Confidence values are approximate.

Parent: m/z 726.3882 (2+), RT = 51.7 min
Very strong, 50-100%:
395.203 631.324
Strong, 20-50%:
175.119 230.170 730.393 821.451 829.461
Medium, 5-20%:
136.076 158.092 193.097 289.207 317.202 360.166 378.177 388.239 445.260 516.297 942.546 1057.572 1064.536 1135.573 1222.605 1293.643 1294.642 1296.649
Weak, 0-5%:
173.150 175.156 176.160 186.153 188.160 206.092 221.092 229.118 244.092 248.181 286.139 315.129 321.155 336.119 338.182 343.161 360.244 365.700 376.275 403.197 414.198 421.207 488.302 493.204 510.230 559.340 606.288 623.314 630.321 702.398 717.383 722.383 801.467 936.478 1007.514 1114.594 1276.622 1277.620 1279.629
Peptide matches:
1) [TMT6plex]-SAGADVVLDGYR, 99%
Modified residues: a TMT 6/10/11-plex tag on the N-terminus; Calculated mass: 1450.7619 Da; Error: -0.0 ppm; Explained intensity: 84%; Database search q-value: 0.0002; Protein's organism: Drosophila melanogaster; Order not fixed by the main ion series: none
Peaks accounted for: y1 +R (175.119), y2 +Y (338.182), y3 +G (395.203), y4 +D (510.230), y5 +L (623.314), y6 +V (722.383), y7 +V (821.451), y8 +D (936.478), y9 +A (1007.514), y10 +G (1064.536), y11 +A (1135.573), b1 +[TMT6plex]-S (317.202), b2 +A (388.239), b3 +G (445.260), b4 +A (516.297), b5 +D (631.324), b6 +V (730.393), b7 +V (829.461), b8 +L (942.546), b9 +D (1057.572), b10 +G (1114.594), y1-17 (158.092), y2-17 (321.155), y3-17 (378.177), y4-17 (493.204), y5-17 (606.288), a1 (289.207), a2 (360.244), a4 (488.302), a6 (702.398), a7 (801.467), parent-18^2+ (717.383), int. GY-28 (193.097), int. GY (221.092), int. LD (229.118), int. GAD (244.092), int. ADV (286.139), int. AGAD (315.129), int. DGY (336.119), int. GADV (343.161), immonium Y (136.076), whole tag (230.170)

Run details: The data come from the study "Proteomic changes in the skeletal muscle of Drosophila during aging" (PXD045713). The sample material stems from Drosophila melanogaster. Recorded for this sample: run type: fraction series; strain: w1118; material: thorax (skeletal muscle), male; mixed conditions: age 1 week and 8 weeks; fraction: 8. The proteins were cleaved with trypsin. MS2 spectra: HCD, acquired on Orbitrap Fusion.